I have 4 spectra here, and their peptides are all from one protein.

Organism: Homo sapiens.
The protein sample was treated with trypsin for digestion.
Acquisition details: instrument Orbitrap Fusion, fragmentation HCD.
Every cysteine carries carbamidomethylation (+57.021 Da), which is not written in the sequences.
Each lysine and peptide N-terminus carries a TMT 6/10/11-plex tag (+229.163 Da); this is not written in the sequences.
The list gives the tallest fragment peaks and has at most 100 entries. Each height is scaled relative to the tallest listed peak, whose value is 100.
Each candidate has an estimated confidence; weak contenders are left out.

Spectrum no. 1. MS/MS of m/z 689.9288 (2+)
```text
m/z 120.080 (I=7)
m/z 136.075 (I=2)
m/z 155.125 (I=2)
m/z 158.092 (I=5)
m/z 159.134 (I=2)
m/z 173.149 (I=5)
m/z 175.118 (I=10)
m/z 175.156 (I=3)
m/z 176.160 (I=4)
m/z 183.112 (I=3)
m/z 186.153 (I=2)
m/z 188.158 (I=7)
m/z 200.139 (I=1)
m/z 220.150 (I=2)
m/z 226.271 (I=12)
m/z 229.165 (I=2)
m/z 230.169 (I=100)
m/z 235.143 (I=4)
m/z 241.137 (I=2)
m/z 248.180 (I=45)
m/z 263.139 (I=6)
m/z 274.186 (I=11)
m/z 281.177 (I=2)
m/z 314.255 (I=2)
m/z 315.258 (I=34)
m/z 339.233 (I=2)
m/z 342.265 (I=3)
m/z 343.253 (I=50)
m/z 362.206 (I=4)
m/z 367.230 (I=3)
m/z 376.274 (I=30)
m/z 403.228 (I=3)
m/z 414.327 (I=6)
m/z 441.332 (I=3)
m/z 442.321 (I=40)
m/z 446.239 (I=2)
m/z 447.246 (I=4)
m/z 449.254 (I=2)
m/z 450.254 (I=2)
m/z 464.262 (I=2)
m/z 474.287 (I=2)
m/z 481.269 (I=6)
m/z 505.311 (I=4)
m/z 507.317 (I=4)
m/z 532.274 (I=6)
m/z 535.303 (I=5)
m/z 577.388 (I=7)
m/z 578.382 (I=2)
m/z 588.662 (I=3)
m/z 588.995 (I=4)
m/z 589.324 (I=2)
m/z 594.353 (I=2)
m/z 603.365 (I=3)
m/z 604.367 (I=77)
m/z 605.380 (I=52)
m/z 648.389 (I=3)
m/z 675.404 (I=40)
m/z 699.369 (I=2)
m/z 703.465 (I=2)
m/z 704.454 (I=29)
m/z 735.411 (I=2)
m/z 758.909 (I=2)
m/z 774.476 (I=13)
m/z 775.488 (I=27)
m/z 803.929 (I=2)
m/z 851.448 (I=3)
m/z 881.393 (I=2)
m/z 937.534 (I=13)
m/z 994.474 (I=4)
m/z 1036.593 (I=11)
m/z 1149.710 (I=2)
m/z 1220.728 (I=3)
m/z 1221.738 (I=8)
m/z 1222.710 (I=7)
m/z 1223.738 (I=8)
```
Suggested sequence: IVYVAPMK
Reliability: 99%
Interpreted peaks:
136.075 → immonium Y
230.169 → intact tag
235.143 → int(VY-CO)
263.139 → int(VY)
315.258 → a1
343.253 → b1
362.206 → int(VYV)
376.274 → y1
414.327 → a2
442.321 → b2
507.317 → y2
577.388 → a3
604.367 → y3
605.380 → b3
675.404 → y4
704.454 → b4
774.476 → y5
775.488 → b5
937.534 → y6
1036.593 → y7

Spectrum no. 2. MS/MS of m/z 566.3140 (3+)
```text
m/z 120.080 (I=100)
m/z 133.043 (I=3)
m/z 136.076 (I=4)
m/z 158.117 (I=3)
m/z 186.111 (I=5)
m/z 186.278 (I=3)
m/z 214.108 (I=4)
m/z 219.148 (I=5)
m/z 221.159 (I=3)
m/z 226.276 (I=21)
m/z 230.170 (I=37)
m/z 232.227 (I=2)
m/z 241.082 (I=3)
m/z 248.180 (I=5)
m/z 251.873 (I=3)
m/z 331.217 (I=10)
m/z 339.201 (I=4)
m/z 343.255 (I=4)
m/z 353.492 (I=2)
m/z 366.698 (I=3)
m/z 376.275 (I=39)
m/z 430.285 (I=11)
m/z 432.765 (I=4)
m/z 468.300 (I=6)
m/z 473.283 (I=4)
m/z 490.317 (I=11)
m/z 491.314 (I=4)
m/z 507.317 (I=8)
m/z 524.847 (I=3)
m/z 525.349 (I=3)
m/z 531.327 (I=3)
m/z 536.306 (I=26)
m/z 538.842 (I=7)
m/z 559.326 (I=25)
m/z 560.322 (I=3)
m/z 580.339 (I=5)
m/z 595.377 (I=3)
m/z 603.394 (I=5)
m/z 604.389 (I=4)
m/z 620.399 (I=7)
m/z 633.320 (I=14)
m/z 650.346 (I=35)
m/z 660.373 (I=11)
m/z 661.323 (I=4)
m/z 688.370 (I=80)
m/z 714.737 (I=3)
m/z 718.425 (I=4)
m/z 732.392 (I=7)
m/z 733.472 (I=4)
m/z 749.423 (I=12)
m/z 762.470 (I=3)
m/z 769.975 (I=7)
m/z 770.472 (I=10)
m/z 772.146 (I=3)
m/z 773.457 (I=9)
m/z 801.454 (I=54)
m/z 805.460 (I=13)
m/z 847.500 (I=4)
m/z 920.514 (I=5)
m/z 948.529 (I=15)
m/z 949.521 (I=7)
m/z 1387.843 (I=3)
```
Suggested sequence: TVEELFVNCK
Reliability: 99%
Interpreted peaks:
120.080 → immonium F
133.043 → immonium C(cam)
230.170 → intact tag
331.217 → b1
366.698 → y4-NH3++
376.275 → y1
430.285 → b2
531.327 → a3
536.306 → y2
559.326 → b3
633.320 → y3-NH3
650.346 → y3
660.373 → a4
688.370 → b4
732.392 → y4-NH3
749.423 → y4
773.457 → a5
801.454 → b5
948.529 → b6

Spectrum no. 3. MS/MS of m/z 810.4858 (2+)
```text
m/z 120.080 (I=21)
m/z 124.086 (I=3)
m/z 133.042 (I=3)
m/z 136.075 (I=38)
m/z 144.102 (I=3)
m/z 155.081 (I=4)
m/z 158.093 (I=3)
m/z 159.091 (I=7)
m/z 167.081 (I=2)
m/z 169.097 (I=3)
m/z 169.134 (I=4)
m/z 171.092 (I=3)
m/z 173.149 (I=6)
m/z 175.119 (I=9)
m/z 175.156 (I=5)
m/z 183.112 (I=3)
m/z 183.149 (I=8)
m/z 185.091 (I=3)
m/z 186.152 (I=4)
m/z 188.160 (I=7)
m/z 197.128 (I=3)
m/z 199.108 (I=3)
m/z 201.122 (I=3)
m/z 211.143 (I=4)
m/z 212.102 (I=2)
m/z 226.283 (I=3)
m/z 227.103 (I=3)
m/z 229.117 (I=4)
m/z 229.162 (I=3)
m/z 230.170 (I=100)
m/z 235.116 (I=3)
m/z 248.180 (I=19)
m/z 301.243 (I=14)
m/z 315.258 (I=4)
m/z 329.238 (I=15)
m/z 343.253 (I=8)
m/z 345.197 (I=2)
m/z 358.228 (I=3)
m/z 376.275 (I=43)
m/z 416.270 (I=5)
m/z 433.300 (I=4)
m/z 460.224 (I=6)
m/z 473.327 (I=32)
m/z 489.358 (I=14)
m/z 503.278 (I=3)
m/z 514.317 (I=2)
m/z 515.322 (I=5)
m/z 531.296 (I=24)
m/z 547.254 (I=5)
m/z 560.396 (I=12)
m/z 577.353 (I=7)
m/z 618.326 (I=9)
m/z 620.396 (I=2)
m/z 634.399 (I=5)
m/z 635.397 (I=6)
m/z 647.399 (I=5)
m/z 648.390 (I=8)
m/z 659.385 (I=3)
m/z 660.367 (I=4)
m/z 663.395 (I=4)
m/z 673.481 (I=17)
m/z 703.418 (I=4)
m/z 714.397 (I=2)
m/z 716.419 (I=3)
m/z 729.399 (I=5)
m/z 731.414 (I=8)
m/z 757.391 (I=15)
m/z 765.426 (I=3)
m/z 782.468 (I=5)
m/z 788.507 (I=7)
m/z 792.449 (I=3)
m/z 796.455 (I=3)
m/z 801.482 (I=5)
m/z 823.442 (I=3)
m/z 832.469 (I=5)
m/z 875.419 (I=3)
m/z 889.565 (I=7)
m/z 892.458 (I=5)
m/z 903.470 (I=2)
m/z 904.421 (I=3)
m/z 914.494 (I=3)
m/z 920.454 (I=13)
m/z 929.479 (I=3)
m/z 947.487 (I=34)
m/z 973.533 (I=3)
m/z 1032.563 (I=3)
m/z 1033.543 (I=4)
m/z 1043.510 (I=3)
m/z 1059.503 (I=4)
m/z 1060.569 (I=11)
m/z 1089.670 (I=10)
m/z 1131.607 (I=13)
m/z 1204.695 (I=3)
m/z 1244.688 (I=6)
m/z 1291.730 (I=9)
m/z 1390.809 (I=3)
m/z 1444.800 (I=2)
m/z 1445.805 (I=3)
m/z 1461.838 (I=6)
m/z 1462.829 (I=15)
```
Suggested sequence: VSDSLTDLALK
Reliability: 99%
Interpreted peaks:
230.170 → intact tag
301.243 → a1
329.238 → b1
376.275 → y1
416.270 → b2
489.358 → y2
531.296 → b3
560.396 → y3
618.326 → b4
673.481 → y4
703.418 → a5
731.414 → b5
788.507 → y5
801.482 → precursor-H2O++
832.469 → b6
929.479 → b7-H2O
947.487 → b7
1060.569 → b8
1089.670 → y8
1131.607 → b9
1204.695 → y9
1244.688 → b10
1291.730 → y10

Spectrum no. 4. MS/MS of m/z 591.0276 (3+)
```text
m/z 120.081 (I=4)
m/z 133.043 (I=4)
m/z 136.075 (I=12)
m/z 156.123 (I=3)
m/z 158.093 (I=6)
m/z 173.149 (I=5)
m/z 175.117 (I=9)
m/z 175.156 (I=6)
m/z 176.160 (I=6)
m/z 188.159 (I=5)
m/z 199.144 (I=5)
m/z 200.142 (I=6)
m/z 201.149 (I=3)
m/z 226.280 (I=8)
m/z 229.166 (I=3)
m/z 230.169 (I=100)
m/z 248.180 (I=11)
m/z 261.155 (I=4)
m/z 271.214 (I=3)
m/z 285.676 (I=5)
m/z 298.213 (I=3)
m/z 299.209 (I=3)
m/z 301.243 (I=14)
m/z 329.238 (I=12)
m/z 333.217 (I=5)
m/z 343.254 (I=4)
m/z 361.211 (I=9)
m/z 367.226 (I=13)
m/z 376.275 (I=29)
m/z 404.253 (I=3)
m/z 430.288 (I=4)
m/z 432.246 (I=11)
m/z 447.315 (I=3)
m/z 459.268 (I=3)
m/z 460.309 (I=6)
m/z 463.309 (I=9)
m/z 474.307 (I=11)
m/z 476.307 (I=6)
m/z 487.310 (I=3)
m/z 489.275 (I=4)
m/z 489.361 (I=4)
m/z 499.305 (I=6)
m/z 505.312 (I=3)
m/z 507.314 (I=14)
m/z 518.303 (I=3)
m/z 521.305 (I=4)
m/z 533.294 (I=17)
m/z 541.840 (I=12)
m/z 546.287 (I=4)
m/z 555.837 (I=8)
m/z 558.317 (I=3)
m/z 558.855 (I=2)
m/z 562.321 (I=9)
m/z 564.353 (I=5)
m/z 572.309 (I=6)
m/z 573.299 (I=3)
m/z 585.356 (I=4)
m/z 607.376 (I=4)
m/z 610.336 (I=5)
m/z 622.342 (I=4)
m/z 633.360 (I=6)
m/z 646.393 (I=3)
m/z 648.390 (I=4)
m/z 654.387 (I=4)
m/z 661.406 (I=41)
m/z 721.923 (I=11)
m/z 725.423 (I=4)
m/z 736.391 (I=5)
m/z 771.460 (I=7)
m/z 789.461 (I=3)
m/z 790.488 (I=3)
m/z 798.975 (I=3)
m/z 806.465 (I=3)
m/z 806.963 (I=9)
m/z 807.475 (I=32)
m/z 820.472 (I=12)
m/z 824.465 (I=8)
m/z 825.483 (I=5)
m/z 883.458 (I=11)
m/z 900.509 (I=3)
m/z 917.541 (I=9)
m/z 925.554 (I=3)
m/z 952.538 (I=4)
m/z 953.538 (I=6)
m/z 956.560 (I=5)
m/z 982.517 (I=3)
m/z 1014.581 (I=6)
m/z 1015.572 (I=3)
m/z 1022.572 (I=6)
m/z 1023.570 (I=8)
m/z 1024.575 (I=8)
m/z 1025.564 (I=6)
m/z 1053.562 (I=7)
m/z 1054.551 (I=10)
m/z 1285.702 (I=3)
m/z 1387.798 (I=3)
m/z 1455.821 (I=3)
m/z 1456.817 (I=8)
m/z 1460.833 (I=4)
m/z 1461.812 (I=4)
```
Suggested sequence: VFNKYPTSK
Reliability: 99%
Interpreted peaks:
120.081 → immonium F
136.075 → immonium Y
230.169 → intact tag
301.243 → a1
329.238 → b1
376.275 → y1
463.309 → y2
474.307 → b4++
476.307 → b2
555.837 → b5++
564.353 → y3
585.356 → precursor-NH3+++
648.390 → y7++
661.406 → y4
721.923 → y8++
806.465 → y5-H2O
824.465 → y5

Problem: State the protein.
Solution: Activating signal cointegrator 1 complex subunit 3 (ASCC3, Q8N3C0).